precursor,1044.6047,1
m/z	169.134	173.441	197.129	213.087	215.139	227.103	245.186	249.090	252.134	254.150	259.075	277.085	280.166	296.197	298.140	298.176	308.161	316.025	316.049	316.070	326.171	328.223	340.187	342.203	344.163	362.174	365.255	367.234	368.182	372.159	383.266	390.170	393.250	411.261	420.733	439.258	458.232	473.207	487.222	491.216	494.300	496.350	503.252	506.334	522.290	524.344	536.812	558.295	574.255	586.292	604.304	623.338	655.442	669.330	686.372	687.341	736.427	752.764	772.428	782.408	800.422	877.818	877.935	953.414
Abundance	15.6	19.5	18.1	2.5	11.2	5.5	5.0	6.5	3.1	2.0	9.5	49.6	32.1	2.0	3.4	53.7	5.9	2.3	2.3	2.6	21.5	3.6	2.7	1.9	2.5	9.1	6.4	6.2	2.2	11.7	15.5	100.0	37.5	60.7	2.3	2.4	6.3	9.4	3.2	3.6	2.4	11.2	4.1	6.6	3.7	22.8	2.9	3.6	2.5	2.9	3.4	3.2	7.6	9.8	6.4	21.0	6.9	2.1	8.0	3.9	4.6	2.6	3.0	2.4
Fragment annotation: [(245.186, "y2"), (655.442, "y6"), (277.085, "b2"), (390.170, "b3"), (487.222, "b4"), (586.292, "b5"), (687.341, "b6"), (800.422, "b7"), (213.087, "b2-CH4SO"), (326.171, "b3-CH4SO"), (522.290, "b5-CH4SO"), (623.338, "b6-CH4SO"), (669.330, "b6-H2O"), (736.427, "b7-CH4SO"), (782.408, "b7-H2O"), (249.090, "a2"), (362.174, "a3"), (558.295, "a5"), (772.428, "a7"), (280.166, "internal-PVT-H2O"), (298.176, "internal-PVT"), (328.223, "internal-TLI"), (340.187, "internal-EIP"), (411.261, "internal-IPVT"), (439.258, "internal-EIPV"), (524.344, "internal-PVTLI")]
Proposed peptide: M[+15.9949]EIPVTLII (confident, 99%)
Modifications: oxidation on M1
Molecular formula: C48H85N9O14S
Calculated mass: 1043.5937 Da
Share of listed intensity explained: 64%
Bonds covered: 6 of 8
Precursor neutral mass: 1043.597 Da
Order not shown by the fragments: M1-E2

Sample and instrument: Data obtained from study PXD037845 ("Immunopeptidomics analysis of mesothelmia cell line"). Species: Homo sapiens. Protease digestion: not performed. The peptides were measured on Orbitrap Fusion.